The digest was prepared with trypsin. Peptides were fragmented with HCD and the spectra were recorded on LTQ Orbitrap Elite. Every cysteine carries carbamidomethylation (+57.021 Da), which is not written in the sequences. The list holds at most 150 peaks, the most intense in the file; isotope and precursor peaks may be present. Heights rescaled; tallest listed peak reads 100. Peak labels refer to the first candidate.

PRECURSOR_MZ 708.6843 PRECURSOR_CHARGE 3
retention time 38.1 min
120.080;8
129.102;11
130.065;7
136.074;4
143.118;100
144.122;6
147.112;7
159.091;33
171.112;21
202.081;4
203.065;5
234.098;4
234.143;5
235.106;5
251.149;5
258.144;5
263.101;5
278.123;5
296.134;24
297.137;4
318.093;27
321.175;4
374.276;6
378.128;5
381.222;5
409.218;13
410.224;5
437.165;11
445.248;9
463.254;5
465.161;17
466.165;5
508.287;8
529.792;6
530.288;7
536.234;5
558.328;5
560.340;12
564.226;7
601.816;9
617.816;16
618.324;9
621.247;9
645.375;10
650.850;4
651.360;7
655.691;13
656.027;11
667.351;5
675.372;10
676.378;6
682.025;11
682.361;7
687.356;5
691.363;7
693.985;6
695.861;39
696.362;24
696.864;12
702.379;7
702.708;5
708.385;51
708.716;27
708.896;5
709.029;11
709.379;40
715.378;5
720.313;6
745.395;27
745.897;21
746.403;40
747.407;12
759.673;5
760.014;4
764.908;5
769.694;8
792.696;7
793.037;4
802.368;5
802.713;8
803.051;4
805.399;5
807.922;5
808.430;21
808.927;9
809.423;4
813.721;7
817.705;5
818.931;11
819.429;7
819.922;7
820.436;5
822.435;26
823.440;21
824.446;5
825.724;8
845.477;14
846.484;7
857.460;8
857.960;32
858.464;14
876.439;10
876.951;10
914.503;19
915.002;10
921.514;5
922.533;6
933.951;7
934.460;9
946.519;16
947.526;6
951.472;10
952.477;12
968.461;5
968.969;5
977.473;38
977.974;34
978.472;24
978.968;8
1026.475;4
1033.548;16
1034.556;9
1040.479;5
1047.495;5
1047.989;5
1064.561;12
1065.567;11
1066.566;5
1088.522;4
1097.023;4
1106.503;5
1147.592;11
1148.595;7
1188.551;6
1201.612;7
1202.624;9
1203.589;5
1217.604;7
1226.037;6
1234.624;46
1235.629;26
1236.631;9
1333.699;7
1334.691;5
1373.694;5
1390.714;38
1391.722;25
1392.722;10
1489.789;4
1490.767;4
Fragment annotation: 120.08 is imm F | 129.10 is y1-H2O | 143.12 is a2 | 144.12 is a2 isotope | 147.11 is y1 | 171.11 is b2 | 202.08 is int(SN) | 203.07 is int(SD) | 235.11 is int(DF-CO) | 258.14 is b3 | 263.10 is int(DF) | 318.09 is int(SDD) | 374.28 is y3 | 378.13 is int(DDF) | 465.16 is int(SDDF) | 466.17 is int(SDDF) isotope | 560.34 is y5 | 617.82 is y12++ | 667.35 is y13++ | 675.37 is y6 | 676.38 is y6 isotope | 695.86 is y14++ | 696.36 is y14++ isotope | 696.86 is y14++ 2nd isotope | 745.40 is y15++ | 745.90 is y15++ isotope | 746.40 is y7 | 747.41 is y7 isotope | 818.93 is y16++ | 819.43 is y16++ isotope | 845.48 is y8 | 846.48 is y8 isotope | 876.44 is y17++ | 933.95 is y18++ | 934.46 is y18++ isotope | 946.52 is y9 | 947.53 is y9 isotope | 968.46 is y19-H2O++ | 968.97 is y19-H2O++ isotope | 1033.55 is y10 | 1034.56 is y10 isotope | 1147.59 is y11 | 1148.60 is y11 isotope | 1217.60 is y12-NH3 | 1234.62 is y12 | 1235.63 is y12 isotope | 1236.63 is y12 2nd isotope | 1333.70 is y13 | 1334.69 is y13 isotope | 1373.69 is y14-NH3 | 1390.71 is y14 | 1391.72 is y14 isotope | 1392.72 is y14 2nd isotope | 1489.79 is y15
Likeliest peptide: GISDDFVGVSNSTVADADKVK
Est. probability: 99%
Other contenders: none
Mods: none
Molecular formula: C90H146N24O35
Intensity explained: 45%
Cleavages seen: 17 of 20
Residues whose order the peaks leave open: G1-I2, A17-D18, K19-V20